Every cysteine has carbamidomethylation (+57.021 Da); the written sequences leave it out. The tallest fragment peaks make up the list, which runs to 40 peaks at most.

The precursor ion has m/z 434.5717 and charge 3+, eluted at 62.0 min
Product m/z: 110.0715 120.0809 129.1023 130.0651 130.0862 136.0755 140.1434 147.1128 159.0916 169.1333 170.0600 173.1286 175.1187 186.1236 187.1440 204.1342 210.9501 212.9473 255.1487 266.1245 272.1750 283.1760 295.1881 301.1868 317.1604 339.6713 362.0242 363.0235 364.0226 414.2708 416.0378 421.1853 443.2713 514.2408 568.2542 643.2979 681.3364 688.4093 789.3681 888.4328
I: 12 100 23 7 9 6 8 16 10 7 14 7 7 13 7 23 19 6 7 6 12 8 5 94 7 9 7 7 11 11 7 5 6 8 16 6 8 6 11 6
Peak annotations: Imm-H at 110.0715, Imm-F at 120.0809, y_1-H2O at 129.1023, y_1-NH3 at 130.0862, y_1 at 147.1128, y_2-H2O at 186.1236, y_2 at 204.1342, internal GAH at 266.1245, y_3-H2O at 283.1760, y_3 at 301.1868, y_4 at 414.2708, b_5 at 514.2408, b_6-H2O at 643.2979, b_7 at 789.3681, b_8 at 888.4328
Match: FGAHTFQVLPGK, very strong
Bond coverage: 6 of 11
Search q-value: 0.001
Protein: 6-phosphogluconate dehydrogenase, decarboxylating (A0A0F7SL06)
Residues: 452-463
Observed mass: 1300.693 Da
Termini: one end was not made by the enzyme
Residues the ladder does not order: F1-T5, F6-Q7

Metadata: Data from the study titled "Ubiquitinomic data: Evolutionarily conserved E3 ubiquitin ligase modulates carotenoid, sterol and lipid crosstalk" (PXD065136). Sample from Phaffia rhodozyma. Experimental condition: strain: CBS 6938; genotype: wild type; material: cells; time: 12 h culture; extract: K-ε-GG ubiquitin remnant peptide enrichment. The protease used was trypsin. Fragmentation: HCD; instrument: Q Exactive HF-X.